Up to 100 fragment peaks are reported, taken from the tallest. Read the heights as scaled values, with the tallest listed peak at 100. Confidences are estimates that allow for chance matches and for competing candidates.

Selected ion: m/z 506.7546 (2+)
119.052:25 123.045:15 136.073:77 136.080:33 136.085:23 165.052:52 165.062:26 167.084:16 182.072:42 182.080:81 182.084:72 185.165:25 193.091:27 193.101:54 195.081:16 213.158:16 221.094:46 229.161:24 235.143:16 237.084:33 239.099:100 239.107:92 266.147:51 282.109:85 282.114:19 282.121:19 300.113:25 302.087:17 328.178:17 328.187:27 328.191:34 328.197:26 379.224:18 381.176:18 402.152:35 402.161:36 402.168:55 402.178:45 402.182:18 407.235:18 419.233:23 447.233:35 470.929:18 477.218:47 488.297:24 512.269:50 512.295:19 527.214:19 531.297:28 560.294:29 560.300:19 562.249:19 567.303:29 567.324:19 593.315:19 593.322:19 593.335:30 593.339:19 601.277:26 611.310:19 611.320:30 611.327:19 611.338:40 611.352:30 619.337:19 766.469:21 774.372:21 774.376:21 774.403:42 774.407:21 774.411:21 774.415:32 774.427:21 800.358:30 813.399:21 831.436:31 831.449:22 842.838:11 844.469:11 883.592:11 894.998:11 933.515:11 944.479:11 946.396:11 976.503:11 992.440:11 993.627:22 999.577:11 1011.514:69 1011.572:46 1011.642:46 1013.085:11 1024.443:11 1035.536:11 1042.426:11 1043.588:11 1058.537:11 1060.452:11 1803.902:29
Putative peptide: LVDPSVYGY (firm)
Precursor error: +3.3 ppm
Share of listed intensity explained: 24%
Protein's organism: Homo sapiens
Peak annotations:
  182.08 y1
  239.10 y2
  402.17 y3
  800.36 y7
  213.16 b2
  328.19 b3
  512.27 b5
  611.34 b6
  774.40 b7
  831.44 b8
  221.09 y2-H2O
  407.24 b4-H2O
  593.34 b6-H2O
  813.40 b8-H2O
  185.17 a2
  136.07 Y immonium

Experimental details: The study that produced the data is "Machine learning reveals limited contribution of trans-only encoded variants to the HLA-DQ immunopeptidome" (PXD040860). Source organism: Homo sapiens. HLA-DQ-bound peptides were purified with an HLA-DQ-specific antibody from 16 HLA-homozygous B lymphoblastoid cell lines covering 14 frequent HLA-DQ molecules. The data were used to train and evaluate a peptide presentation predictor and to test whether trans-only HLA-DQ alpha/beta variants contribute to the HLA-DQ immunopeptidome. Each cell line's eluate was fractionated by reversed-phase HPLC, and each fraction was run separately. Measurement was carried out with no protease digestion. The instrument was TripleTOF 5600.